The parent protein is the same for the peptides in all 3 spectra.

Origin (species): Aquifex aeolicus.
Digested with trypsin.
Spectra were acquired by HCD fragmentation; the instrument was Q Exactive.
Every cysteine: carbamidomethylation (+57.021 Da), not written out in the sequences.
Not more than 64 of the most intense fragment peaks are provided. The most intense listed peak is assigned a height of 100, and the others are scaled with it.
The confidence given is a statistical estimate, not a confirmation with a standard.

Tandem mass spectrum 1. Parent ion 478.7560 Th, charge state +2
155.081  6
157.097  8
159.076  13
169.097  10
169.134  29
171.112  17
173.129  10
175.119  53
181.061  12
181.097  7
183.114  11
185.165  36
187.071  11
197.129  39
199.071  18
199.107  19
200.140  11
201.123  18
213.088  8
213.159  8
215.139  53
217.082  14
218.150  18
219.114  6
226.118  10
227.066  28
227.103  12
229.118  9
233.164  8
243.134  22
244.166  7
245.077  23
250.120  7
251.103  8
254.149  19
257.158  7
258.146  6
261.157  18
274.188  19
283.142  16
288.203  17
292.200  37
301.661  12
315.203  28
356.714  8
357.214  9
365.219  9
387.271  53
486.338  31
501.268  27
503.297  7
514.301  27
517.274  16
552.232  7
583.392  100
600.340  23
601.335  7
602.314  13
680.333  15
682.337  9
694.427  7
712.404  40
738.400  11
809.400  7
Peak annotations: 175.119 -> y(1) | 274.188 -> y(2) | 387.271 -> y(3) | 486.338 -> y(4) | 583.392 -> y(5) | 292.200 -> y(5)^2 | 356.714 -> y(6)^2 | 245.077 -> b(2) | 257.158 -> y(2)-NH3 | 694.427 -> y(6)-H2O | 227.066 -> b(2)-H2O | 552.232 -> b(5)-H2O | 217.082 -> a(2)
Best hit: EDEPVLVR
Certainty: 0.99

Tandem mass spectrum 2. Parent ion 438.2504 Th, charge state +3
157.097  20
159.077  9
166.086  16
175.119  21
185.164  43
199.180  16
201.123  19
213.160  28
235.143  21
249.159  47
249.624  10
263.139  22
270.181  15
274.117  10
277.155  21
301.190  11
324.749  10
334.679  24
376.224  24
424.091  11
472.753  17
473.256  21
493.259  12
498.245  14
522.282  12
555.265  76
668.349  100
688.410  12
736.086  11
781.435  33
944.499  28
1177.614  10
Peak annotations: 175.119 -> y(1) | 498.245 -> y(4) | 249.624 -> y(4)^2 | 555.265 -> y(5) | 668.349 -> y(6) | 334.679 -> y(6)^2 | 781.435 -> y(7) | 944.499 -> y(8) | 472.753 -> y(8)^2 | 522.282 -> y(9)^2 | 157.097 -> b(2) | 270.181 -> b(3) | 185.164 -> VL-CO internal | 213.160 -> VL internal | 235.143 -> VY-CO internal | 249.159 -> YI-CO internal | 263.139 -> VY internal | 277.155 -> YI internal | 376.224 -> LVY internal
Best hit: GVLVYILGHEGR
Certainty: 0.99

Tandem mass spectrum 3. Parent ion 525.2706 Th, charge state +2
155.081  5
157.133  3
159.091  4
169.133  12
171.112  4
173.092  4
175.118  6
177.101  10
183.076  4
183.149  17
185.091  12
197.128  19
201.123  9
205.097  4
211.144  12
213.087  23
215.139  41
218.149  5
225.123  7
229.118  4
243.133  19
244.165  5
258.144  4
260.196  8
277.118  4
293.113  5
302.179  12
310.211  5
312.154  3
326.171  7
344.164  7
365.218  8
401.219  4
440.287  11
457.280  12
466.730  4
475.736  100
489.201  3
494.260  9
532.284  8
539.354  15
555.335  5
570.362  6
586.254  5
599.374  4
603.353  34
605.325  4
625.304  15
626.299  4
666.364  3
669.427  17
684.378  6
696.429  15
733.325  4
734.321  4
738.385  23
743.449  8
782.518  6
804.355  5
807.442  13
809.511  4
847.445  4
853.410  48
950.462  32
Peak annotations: 218.149 -> y(2) | 365.218 -> y(3) | 494.260 -> y(4) | 625.304 -> y(5) | 738.385 -> y(6) | 853.410 -> y(7) | 950.462 -> y(8) | 475.736 -> y(8)^2 | 197.128 -> b(2) | 312.154 -> b(3) | 201.123 -> y(2)-NH3 | 466.730 -> y(8)-H2O^2 | 169.133 -> a(2) | 326.171 -> PDL internal | 489.201 -> DLME internal | 586.254 -> PDLME internal | 733.325 -> PDLMEF internal
Best hit: VPDLMEFAK
Certainty: 0.99

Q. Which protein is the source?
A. Riboflavin biosynthesis protein RibBA (ribBA, O66679).

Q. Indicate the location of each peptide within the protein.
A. VPDLMEFAK (183-191), EDEPVLVR (253-260), GVLVYILGHEGR (295-306).

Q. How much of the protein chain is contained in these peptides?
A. 7%, that is 29 of 406 residues.